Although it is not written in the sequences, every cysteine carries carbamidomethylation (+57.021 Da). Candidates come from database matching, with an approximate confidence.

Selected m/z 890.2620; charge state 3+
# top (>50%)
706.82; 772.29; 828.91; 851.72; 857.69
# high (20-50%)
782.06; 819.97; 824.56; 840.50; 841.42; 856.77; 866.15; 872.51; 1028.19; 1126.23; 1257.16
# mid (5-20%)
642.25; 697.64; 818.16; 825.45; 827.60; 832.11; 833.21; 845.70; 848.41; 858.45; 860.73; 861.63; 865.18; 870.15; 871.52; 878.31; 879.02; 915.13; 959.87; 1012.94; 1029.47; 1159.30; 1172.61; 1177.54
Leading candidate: DS[Phospho]GS[Phospho]DEDFLMEDDDDSDYGS[Phospho]SK (0.30); else DS[Phospho]GS[Phospho]DEDFLMEDDDDSDYGSS[Phospho]K (0.30); else DS[Phospho]GS[Phospho]DEDFLMEDDDDS[Phospho]DYGSSK (0.25); else DS[Phospho]GS[Phospho]DEDFLMEDDDDSDY[Phospho]GSSK (0.05)
These differ only in where the modification sits.
Neutral mass: 2667.764 Da
Assignments, assuming the first:
y11 2+: 642.25
y12 2+: 706.82
y13 2+: 772.29
y14 2+: 828.91
precursor-H3PO4 3+: 857.69
b14 2+ or b7: 866.15
y16 2+: 959.87
b8: 1012.94
b9-H3PO4: 1028.19
b9: 1126.23
b10-H3PO4: 1159.30
b10: 1257.16

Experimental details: Sample species: Mus musculus. The peptides result from digestion with trypsin. Instrument = LTQ Orbitrap Elite; fragmentation = CID. The fragment scans are low resolution (about ±0.5 m/z).